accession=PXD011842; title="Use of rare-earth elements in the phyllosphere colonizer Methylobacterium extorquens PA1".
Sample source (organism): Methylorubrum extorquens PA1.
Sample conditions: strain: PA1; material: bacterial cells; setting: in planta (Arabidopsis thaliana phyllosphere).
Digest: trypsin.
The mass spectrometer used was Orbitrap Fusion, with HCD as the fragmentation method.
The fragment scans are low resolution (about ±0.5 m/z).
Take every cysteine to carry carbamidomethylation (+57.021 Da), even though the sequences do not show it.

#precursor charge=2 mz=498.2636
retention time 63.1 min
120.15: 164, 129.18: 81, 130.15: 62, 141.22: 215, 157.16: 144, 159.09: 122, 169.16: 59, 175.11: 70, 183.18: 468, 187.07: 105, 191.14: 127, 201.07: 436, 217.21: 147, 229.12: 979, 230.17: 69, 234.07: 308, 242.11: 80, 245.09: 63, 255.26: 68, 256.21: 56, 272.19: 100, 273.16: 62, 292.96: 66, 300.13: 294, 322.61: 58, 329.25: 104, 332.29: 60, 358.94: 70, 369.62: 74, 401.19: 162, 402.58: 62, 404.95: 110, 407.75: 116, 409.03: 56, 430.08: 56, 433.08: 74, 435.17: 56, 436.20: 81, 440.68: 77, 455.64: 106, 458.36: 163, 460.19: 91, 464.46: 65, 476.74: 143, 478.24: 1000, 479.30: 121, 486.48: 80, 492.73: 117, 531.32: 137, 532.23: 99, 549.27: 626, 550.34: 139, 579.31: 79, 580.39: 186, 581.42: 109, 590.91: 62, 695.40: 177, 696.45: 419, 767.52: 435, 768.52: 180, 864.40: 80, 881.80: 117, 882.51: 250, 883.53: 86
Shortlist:
  LDAFAPFSK (99%)
Modified residues: none
Elemental formula: C48H70N10O13
Monoisotopic mass: 994.5124 Da
Mass error: +0.3 ppm
Share of listed intensity explained: 56%
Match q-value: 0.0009
Peak assignments: 120.15 (immonium F); 129.18 (y1-H2O); 201.07 (a2); 217.21 (y2-NH3); 229.12 (b2); 234.07 (y2); 272.19 (a3); 300.13 (b3); 478.24 (y4); 479.30 (y4 isotope); 531.32 (y5-H2O); 549.27 (y5); 550.34 (y5 isotope); 696.45 (y6); 767.52 (y7); 768.52 (y7 isotope); 864.40 (y8-H2O); 882.51 (y8); 883.53 (y8 isotope)